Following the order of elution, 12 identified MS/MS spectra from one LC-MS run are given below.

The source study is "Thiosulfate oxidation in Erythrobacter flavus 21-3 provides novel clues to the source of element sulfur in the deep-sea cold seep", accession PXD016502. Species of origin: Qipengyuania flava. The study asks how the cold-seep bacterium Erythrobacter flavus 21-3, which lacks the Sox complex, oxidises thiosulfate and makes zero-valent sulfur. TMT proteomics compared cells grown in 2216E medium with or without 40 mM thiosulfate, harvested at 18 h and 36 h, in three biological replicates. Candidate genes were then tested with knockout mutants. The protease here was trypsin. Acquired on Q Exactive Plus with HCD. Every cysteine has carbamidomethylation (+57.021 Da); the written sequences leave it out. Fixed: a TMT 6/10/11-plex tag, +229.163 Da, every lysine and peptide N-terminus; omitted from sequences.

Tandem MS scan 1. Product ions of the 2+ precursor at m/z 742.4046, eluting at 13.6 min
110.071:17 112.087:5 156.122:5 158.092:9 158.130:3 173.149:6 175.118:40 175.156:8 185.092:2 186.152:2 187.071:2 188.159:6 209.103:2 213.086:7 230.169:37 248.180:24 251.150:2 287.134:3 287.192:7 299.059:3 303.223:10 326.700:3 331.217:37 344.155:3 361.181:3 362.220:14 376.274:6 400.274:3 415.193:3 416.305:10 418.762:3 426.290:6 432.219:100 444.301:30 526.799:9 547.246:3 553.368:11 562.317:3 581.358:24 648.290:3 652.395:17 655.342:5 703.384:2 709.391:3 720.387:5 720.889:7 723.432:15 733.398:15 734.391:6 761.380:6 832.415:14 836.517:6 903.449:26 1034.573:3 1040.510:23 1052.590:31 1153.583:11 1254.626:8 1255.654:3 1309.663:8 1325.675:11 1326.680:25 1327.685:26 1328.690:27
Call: TLHAALTDAGER
Assignment confidence: 99%
PTMs: only the fixed ones | Chemical formula: C60[13C]4H107N18[15N]O21 | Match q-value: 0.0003
Peak assignments: imm H at 110.071, imm R-NH3 at 112.087, y1-NH3 at 158.092, y1 at 175.118, int. DA at 187.071, int. HA at 209.103, intact tag at 230.169, int. LH at 251.150, y2-NH3 at 287.134, a1 at 303.223, b1 at 331.217, y3-NH3 at 344.155, y3 at 361.181, y4-NH3 at 415.193, a2 at 416.305, b6^2 at 418.762, b2-H2O at 426.290, y4 at 432.219, b2 at 444.301, b8^2 at 526.799, y5 at 547.246, a3 at 553.368, b9^2 at 562.317, b3 at 581.358, y6 at 648.290, b4 at 652.395, b5 at 723.432, p-H2O^2 at 733.398, y7 at 761.380, y8 at 832.415, b6 at 836.517, y9 at 903.449, b8-H2O at 1034.573, y10 at 1040.510, b8 at 1052.590, y11 at 1153.583

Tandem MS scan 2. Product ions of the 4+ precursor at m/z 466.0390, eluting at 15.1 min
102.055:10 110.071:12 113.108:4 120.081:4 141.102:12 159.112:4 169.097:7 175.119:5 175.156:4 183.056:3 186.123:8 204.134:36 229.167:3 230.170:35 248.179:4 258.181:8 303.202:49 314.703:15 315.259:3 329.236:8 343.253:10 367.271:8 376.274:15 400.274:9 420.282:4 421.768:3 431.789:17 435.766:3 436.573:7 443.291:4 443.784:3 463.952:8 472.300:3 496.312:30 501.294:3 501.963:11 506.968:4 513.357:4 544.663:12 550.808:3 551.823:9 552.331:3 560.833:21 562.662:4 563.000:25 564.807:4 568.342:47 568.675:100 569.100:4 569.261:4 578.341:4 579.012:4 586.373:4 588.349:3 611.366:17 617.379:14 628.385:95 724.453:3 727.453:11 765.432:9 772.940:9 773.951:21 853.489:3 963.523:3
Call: IERLEEEKK
Assignment confidence: 99%
PTMs: only the fixed ones | Chemical formula: C74[13C]12H148N17[15N]3O24 | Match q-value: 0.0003
Peak assignments: imm E at 102.055, intact tag at 230.170, b3^2 at 314.703, a1 at 315.259, b1 at 343.253, y2^2 at 367.271, y1 at 376.274, y3^2 at 431.789, b5^2 at 435.766, y7^3 at 463.952, b2 at 472.300, y4^2 at 496.312, y8^3 at 506.968, y5-H2O^2 at 551.823, y5^2 at 560.833, b7^2 at 564.807, b3-NH3 at 611.366, y6^2 at 617.379, b3 at 628.385, b4-NH3 at 724.453, b5-NH3 at 853.489

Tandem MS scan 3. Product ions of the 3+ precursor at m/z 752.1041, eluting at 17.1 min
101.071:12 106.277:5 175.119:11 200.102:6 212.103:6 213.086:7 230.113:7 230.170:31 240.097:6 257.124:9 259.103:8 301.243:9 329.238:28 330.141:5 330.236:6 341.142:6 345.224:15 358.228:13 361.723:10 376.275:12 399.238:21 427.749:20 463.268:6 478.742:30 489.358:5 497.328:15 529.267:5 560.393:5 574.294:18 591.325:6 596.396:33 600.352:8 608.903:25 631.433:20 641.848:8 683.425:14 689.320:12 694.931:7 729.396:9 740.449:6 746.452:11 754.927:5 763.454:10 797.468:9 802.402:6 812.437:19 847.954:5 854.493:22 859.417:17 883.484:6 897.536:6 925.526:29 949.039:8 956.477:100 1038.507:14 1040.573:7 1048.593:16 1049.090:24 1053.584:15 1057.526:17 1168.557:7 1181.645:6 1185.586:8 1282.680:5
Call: QLEEHGDKIDAALK
Assignment confidence: 99%
PTMs: only the fixed ones | Chemical formula: C91[13C]12H171N22[15N]3O30 | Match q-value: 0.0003 | Protein: Chaperone protein DnaK (dnaK, A0A222EV40)
Peak assignments: imm Q at 101.071, intact tag at 230.170, a1 at 330.236, b1 at 358.228, y1 at 376.275, y2 at 489.358, y3 at 560.393, b3 at 600.352, y7^2 at 608.903, y4 at 631.433, y9^2 at 694.931, b4 at 729.396, y5 at 746.452, b9^2 at 754.927, y10^2 at 763.454, b10^2 at 812.437, b11^2 at 847.954, b12^2 at 883.484, y13^2 at 949.039, b7 at 1038.507

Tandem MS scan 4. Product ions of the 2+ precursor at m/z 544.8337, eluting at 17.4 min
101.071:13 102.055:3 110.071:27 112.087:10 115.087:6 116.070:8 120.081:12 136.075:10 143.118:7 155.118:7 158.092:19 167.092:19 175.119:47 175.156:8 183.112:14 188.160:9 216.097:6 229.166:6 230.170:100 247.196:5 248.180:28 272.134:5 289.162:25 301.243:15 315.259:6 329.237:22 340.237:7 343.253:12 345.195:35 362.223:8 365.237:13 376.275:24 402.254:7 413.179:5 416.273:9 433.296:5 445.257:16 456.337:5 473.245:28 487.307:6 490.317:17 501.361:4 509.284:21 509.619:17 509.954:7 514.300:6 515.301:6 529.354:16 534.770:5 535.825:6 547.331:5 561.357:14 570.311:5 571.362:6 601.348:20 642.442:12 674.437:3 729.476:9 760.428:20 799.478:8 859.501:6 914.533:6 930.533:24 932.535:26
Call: VSILSQGR
Assignment confidence: 99%
PTMs: only the fixed ones | Chemical formula: C44[13C]4H86N13[15N]O14 | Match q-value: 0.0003 | Protein: Fe-S cluster assembly ATPase SufC (sufC, A0A5P6N8S1)
Peak assignments: imm Q at 101.071, imm R-NH3 at 112.087, y1-NH3 at 158.092, y1 at 175.119, intact tag at 230.170, a1 at 301.243, b1 at 329.237, b2 at 416.273, a3 at 501.361, b3 at 529.354, p-H2O^2 at 535.825, b4 at 642.442, b5 at 729.476, y7 at 760.428, b7 at 914.533

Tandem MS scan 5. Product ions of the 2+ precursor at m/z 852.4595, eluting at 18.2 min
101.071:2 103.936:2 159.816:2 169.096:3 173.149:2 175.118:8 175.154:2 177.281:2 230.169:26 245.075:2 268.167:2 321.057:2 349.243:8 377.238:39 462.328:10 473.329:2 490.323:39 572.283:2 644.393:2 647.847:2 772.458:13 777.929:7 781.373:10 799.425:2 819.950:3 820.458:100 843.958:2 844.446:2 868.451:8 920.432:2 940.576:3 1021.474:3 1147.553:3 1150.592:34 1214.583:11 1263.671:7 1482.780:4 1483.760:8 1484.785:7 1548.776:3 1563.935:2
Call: FLPGQPVM[+15.9949]QQGTR
Assignment confidence: 90%
PTMs: oxidation on M8 | Chemical formula: C72[13C]4H123N20[15N]O21S | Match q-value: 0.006 | Protein: Iron transporter (D0Y83_13355, A0A222ETU5)
Peak assignments: imm Q at 101.071, y1 at 175.118, intact tag at 230.169, int. LPG at 268.167, a1 at 349.243, b1 at 377.238, a2 at 462.328, b2 at 490.323, y5-NH3 at 572.283, b4 at 644.393, b5 at 772.458, p-CH4SO^2 at 820.458, p-NH3^2 at 843.958, y11-CH4SO at 1150.592, y11 at 1214.583, y12-CH4SO at 1263.671

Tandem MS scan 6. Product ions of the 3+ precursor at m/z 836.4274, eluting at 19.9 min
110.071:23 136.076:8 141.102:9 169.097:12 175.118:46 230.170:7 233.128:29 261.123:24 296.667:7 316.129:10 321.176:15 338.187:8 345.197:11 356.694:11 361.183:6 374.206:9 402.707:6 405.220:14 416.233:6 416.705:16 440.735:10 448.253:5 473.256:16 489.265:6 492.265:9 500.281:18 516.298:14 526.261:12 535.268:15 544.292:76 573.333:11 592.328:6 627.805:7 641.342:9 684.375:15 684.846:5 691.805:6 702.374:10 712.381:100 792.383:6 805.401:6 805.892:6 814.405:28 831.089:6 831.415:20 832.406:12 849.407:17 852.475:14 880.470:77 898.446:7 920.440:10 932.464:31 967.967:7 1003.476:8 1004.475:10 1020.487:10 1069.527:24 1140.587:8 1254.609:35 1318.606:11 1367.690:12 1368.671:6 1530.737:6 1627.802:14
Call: DAGAPAPAPYLGQHTEEVLADR
Assignment confidence: 99%
PTMs: only the fixed ones | Chemical formula: C107[13C]4H172N29[15N]O36 | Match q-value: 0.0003 | Protein: Carnitine dehydratase (D0Y83_04120, A0A5P6N977)
Peak assignments: imm H at 110.071, imm Y at 136.076, int. AP-CO at 141.102, int. AP at 169.097, y1 at 175.118, intact tag at 230.170, int. PY-CO at 233.128, int. PY at 261.123, b1 at 345.197, y3 at 361.183, int. PYL at 374.206, b2 at 416.233, b3 at 473.256, a4 at 516.298, y9-H2O^2 at 526.261, y9^2 at 535.268, b4 at 544.292, y5 at 573.333, y11^2 at 627.805, b5 at 641.342, y6-H2O at 684.375, y6 at 702.374, b6 at 712.381, y14-H2O^2 at 805.401, y14-NH3^2 at 805.892, y14^2 at 814.405, y7 at 831.415, a8 at 852.475, b8 at 880.470, y16^2 at 898.446, y8 at 932.464, b17^2 at 967.967, y9 at 1069.527, b10 at 1140.587, y11 at 1254.609, y12 at 1367.690, y13 at 1530.737, y14 at 1627.802

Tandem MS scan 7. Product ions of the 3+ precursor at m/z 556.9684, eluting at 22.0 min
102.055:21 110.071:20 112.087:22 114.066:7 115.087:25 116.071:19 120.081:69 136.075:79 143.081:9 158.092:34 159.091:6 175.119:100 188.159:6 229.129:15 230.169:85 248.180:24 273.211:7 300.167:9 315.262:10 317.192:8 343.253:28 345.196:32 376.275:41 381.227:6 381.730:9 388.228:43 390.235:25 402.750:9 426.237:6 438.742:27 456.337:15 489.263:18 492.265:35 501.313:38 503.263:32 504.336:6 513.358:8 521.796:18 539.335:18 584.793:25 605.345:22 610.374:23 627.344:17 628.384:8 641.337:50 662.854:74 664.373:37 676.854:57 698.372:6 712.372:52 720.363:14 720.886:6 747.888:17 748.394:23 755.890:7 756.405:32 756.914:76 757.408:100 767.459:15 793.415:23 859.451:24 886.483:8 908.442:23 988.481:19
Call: DFLRDEYLAAAR
Assignment confidence: 99%
PTMs: only the fixed ones | Chemical formula: C72[13C]4H118N19[15N]O22 | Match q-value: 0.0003
Peak assignments: imm E at 102.055, imm R-NH3 at 112.087, int. AA-CO at 115.087, imm F at 120.081, imm Y at 136.075, int. AA at 143.081, y1-NH3 at 158.092, y1 at 175.119, y2-NH3 at 229.129, intact tag at 230.169, y3-NH3 at 300.167, y3 at 317.192, b1 at 345.196, b4^2 at 381.227, y4 at 388.228, b5^2 at 438.742, b2 at 492.265, y5 at 501.313, b6^2 at 503.263, b7^2 at 584.793, b3 at 605.345, b8^2 at 641.337, y11^2 at 662.854, y6 at 664.373, b9^2 at 676.854, b10^2 at 712.372, b11^2 at 747.888, b11^2 iso1 at 748.394, y7 at 793.415, b5-NH3 at 859.451, y8 at 908.442, b6-NH3 at 988.481
Probable co-eluting peptide: LLGDRFEAYK [z=3] - y1 at 376.275, b2 at 456.337, b3 at 513.358, y2 at 539.335, y3 at 610.374, b4 at 628.384, y5 at 886.483

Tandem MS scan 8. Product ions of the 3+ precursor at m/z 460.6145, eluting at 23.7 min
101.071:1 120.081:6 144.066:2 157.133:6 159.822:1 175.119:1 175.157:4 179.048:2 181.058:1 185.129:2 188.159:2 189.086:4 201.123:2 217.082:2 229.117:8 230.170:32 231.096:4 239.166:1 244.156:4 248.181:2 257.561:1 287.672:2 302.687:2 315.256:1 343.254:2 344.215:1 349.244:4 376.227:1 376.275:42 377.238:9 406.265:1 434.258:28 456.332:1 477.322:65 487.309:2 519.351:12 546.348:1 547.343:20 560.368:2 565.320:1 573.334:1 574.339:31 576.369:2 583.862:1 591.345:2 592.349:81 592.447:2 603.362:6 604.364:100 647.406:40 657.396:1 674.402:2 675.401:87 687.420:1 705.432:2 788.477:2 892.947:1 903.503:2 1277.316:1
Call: FGIGAIDTK
Assignment confidence: 99%
PTMs: only the fixed ones | Chemical formula: C58[13C]8H108N12[15N]2O17 | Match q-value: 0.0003 | Protein: TonB-dependent receptor (D0Y83_08550, A0A5P6NBD3)
Peak assignments: imm F at 120.081, int. AI-CO at 157.133, int. AI at 185.129, int. DT-CO at 189.086, int. ID-CO at 201.123, int. DT at 217.082, int. ID at 229.117, intact tag at 230.170, y2^2 at 239.166, y3-H2O^2 at 287.672, y4-H2O^2 at 344.215, a1 at 349.244, y1 at 376.275, b1 at 377.238, a2 at 406.265, b2 at 434.258, y2 at 477.322, a3 at 519.351, b3 at 547.343, y3-H2O at 574.339, a4 at 576.369, y3 at 592.349, b4 at 604.364, a5 at 647.406, b5-H2O at 657.396, b5 at 675.401, y4-H2O at 687.420, y4 at 705.432

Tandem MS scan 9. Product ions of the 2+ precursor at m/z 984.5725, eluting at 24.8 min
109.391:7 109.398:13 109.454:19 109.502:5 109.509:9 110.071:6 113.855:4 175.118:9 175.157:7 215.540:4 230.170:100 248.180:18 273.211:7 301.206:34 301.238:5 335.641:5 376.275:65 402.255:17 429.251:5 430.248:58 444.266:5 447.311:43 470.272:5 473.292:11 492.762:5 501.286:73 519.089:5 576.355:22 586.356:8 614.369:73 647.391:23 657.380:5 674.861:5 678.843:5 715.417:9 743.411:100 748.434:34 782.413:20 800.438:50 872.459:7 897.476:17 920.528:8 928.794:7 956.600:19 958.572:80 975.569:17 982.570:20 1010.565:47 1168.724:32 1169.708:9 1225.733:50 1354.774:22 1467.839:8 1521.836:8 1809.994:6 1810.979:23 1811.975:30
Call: AEALEGPLPLTAEAK
Assignment confidence: 99%
PTMs: only the fixed ones | Chemical formula: C83[13C]8H152N18[15N]2O27 | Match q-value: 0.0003
Peak assignments: intact tag at 230.170, a1 at 273.211, b1 at 301.206, y1 at 376.275, a2 at 402.255, b2 at 430.248, y2 at 447.311, a3 at 473.292, b3 at 501.286, y3 at 576.355, b4 at 614.369, y4 at 647.391, a5 at 715.417, b5 at 743.411, y5 at 748.434, b6-H2O at 782.413, b6 at 800.438, b7 at 897.476, y7 at 958.572, p-H2O^2 at 975.569, a8 at 982.570, b8 at 1010.565, y9 at 1168.724, y10 at 1225.733, y11 at 1354.774, y12 at 1467.839, b13 at 1521.836

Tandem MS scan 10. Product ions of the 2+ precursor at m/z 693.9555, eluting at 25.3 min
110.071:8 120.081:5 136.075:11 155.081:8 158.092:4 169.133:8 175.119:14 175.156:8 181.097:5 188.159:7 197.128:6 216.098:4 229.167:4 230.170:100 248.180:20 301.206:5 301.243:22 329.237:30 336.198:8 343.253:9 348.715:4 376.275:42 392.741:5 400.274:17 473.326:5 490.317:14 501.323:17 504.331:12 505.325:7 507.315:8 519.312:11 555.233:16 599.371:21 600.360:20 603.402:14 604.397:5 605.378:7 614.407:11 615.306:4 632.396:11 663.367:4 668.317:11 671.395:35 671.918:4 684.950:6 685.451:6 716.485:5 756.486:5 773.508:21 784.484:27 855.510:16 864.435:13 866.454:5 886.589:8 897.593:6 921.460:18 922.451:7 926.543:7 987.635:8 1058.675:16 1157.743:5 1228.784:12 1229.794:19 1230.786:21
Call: VATLGLLNK
Assignment confidence: 99%
PTMs: only the fixed ones | Chemical formula: C58[13C]8H117N13[15N]2O16 | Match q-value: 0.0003
Peak assignments: intact tag at 230.170, a1 at 301.243, b1 at 329.237, y1 at 376.275, b2 at 400.274, a3 at 473.326, y2 at 490.317, b3 at 501.323, y3 at 603.402, b4 at 614.407, p-H2O^2 at 684.950, p-H2O^2 iso1 at 685.451, y4 at 716.485, y5-NH3 at 756.486, y5 at 773.508, y6 at 886.589, b7 at 897.593, y7 at 987.635, y8 at 1058.675

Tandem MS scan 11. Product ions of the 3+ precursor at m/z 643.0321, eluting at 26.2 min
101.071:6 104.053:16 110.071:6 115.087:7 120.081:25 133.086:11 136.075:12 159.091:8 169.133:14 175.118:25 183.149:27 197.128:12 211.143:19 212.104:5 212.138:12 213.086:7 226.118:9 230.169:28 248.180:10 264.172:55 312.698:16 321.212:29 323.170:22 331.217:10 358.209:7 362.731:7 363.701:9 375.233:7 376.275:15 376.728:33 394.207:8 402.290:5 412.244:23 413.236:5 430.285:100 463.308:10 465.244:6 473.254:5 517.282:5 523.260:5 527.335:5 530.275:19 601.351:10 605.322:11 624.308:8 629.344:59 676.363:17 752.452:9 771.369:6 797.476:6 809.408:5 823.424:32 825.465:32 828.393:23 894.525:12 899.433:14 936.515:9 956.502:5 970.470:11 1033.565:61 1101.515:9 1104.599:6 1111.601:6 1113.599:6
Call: TVPPQAAPLFATELSR
Assignment confidence: 99%
PTMs: only the fixed ones | Chemical formula: C85[13C]4H144N21[15N]O25 | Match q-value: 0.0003
Peak assignments: imm Q at 101.071, imm F at 120.081, y1 at 175.118, intact tag at 230.169, int. PPQ at 323.170, b1 at 331.217, y3-NH3 at 358.209, y3 at 375.233, int. PPQA at 394.207, a2 at 402.290, b2 at 430.285, int. PPQAA at 465.244, y9^2 at 517.282, b3 at 527.335, y5 at 605.322, y6 at 676.363, b5 at 752.452, y7 at 823.424, b7 at 894.525, y8 at 936.515, y9 at 1033.565, y10 at 1104.599
Probable co-eluting peptide: NEGVPVMAAGFTNFSR [z=3] - b2 at 473.254, y4 at 523.260, b3 at 530.275, y5 at 624.308, b4 at 629.344, b6 at 825.465, y7 at 828.393, y8 at 899.433, b7 at 956.502, y9 at 970.470, y10 at 1101.515

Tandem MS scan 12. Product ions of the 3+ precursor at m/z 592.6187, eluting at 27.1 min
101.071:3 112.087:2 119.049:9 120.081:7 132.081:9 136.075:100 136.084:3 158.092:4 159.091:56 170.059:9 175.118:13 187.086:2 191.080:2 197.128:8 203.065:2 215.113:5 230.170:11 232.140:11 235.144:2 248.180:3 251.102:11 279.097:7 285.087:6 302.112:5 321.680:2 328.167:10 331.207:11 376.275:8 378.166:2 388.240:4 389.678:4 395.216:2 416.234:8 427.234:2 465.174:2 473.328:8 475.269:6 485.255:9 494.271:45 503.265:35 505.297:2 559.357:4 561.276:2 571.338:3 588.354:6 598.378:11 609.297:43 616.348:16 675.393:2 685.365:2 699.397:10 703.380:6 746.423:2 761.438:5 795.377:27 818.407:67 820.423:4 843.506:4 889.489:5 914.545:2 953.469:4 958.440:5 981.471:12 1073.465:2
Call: GESLSDYWDYVGR
Assignment confidence: 99%
PTMs: only the fixed ones | Chemical formula: C77[13C]4H115N18[15N]O26 | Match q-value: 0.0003 | Protein: Adenosylhomocysteinase (ahcY, A0A3T1CI83)
Peak assignments: imm R-NH3 at 112.087, imm Y at 136.075, y1-NH3 at 158.092, imm W at 159.091, y1 at 175.118, int. SD at 203.065, y2-NH3 at 215.113, intact tag at 230.170, y2 at 232.140, int. DY-CO at 251.102, int. DY at 279.097, int. WD at 302.112, y3 at 331.207, int. DYV at 378.166, a2 at 388.240, y6-NH3^2 at 389.678, b2 at 416.234, int. DYW at 465.174, a3 at 475.269, b3-H2O at 485.255, y4 at 494.271, b3 at 503.265, a4 at 588.354, y5 at 609.297, b4 at 616.348, b5-H2O at 685.365, b5 at 703.380, y6 at 795.377, b6 at 818.407, a7 at 953.469, y7 at 958.440, b7 at 981.471, y8 at 1073.465
Probable co-eluting peptide: NLNQYAGNLVALTR [z=3] - y5 at 559.357, b3 at 571.338, b4 at 699.397, y8 at 843.506, y9 at 914.545